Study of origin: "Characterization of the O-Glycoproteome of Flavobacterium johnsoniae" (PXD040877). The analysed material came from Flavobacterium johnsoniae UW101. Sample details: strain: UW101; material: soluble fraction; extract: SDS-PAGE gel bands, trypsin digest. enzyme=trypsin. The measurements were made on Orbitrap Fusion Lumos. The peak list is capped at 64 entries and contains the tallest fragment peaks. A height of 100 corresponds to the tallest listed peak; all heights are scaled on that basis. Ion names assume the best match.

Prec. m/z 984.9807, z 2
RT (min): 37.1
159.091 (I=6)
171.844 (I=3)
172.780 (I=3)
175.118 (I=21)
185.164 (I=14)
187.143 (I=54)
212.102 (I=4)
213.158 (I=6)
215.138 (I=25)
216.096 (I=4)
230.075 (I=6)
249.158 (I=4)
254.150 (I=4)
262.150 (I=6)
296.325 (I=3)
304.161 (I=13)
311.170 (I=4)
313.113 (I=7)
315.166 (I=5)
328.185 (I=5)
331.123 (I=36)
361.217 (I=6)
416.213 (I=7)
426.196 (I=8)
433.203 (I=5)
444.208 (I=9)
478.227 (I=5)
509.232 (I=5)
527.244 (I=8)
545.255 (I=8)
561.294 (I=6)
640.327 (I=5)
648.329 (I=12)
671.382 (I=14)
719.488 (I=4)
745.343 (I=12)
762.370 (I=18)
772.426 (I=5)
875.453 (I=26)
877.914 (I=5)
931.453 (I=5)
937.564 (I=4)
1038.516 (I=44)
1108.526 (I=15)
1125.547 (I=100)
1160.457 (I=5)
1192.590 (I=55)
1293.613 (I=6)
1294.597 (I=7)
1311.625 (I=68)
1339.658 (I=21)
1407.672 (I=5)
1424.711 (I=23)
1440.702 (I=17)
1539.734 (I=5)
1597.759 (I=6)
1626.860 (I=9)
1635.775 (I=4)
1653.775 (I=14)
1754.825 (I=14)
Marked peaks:
175.118	y1
304.161	y2
433.203	y3
561.294	y4
648.329	y5
762.370	y6
875.453	y7
1038.516	y8
1125.547	y9
1311.625	y10
1424.711	y11
1539.734	y12
1653.775	y14
1754.825	y15
877.914	y15^2
215.138	b2
545.255	b6
931.453	b9
745.343	y6-17
1108.526	y9-17
1293.613	y10-18
1294.597	y10-17
1407.672	y11-17
1635.775	y14-18
527.244	b6-18
640.327	b7-18
187.143	a2
216.096	internal TGG
230.075	internal GGD
315.166	internal LNS
331.123	internal TGGD
478.227	internal SYLN
159.091	W immonium
Peptide: TLTGGDLWSYLNSKEER
Match confidence: 0.99
Monoisotopic mass: 1967.9589 Da
Mass error: -6.1 ppm
Share of listed intensity explained: 71%
Observed mass: 1967.947 Da